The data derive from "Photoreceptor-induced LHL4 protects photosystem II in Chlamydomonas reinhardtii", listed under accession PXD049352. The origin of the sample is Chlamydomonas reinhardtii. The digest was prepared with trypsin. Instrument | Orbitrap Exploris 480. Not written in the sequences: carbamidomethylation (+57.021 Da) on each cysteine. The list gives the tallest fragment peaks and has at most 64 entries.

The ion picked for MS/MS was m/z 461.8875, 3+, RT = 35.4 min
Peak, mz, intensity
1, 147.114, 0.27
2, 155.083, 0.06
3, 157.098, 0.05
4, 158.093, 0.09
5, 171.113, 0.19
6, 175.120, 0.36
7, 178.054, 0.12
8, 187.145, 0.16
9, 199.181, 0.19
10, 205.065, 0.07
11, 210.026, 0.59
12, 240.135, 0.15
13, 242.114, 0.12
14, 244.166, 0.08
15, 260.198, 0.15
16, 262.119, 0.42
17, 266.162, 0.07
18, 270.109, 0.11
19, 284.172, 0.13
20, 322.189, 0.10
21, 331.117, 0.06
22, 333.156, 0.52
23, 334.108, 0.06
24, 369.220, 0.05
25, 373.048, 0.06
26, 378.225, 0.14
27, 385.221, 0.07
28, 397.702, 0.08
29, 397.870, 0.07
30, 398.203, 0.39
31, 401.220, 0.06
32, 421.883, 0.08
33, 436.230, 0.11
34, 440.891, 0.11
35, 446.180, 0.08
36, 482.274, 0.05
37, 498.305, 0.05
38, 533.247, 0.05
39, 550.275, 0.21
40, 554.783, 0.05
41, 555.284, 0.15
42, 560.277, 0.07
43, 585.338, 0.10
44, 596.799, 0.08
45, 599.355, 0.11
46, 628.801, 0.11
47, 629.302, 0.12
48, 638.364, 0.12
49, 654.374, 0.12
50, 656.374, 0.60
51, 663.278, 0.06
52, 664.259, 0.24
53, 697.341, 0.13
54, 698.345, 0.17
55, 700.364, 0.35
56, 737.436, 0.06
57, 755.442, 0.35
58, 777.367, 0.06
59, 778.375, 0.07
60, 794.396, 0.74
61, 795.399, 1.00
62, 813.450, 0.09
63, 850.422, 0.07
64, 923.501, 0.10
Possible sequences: {"GAM(+15.99)GEKPFNNFR": "high, 99%"}
Modifications: oxidation on M3; Molecular formula: C60H90N18O18S; Protein match: Uncharacterized protein (CHLRE_05g242400v5, A8I547); Protein positions: 87-98; Precursor neutral mass: 1382.641 Da; Stretches of unproven order: G1-M3, G4-K6
Assignments: 158.093 -> y1-NH3 | 175.120 -> y1 | 322.189 -> y2 | 397.702 -> y6^2 | 436.230 -> y3 | 533.247 -> y4-NH3 | 550.275 -> y4 | 554.783 -> y9^2 | 697.341 -> y5 | 777.367 -> y6-NH3 | 794.396 -> y6